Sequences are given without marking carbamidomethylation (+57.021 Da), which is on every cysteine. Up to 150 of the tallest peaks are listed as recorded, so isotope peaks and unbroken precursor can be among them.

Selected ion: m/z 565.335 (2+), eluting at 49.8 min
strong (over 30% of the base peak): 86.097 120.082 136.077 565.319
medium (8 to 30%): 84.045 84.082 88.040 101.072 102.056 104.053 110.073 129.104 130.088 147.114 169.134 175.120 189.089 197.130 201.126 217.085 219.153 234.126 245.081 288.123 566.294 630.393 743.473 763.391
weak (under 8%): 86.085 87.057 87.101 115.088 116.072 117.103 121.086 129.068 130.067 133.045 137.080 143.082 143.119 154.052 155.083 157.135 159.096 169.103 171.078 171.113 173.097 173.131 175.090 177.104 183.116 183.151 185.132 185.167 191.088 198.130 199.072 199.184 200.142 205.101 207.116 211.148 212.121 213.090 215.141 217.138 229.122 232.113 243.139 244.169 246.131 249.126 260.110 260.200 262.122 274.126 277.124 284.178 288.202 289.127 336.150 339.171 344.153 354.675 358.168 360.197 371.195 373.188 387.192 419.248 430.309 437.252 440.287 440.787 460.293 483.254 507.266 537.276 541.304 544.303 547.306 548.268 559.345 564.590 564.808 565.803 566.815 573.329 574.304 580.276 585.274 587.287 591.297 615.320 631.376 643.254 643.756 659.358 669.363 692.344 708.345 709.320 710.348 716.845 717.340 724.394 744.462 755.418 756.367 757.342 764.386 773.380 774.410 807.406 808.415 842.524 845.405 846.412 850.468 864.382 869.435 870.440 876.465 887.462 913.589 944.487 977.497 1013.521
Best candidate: SEAVIAEGILK
Confidence: 99%
Next best: none
PTMs: none
Bonds covered: 8 of 10
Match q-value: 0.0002
Species: Homo sapiens
Measured neutral mass: 1128.655 Da
Fragment annotation: y1 147.114, y2 260.200, y4 430.309, y5 559.345, y6 630.393, y7 743.473, y9 913.589, b2 217.085, b3 288.123, b4 387.192, y1-H2O 129.104, y1-NH3 130.088, b2-H2O 199.072, a2 189.089, int IAEG 371.195, Imm-E-H2O 84.045, Imm-K-NH3 84.082, Imm-L/I 86.097, Imm-E 102.056, Imm-L/I iso1 87.101, b3 iso1 289.127

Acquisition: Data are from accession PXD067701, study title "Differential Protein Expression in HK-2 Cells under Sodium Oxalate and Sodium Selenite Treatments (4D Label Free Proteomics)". Sample from Homo sapiens. Conditions of this sample: strain: HK-2; material: cells. The protease used was trypsin. Instrument and fragmentation method: Q Exactive, HCD.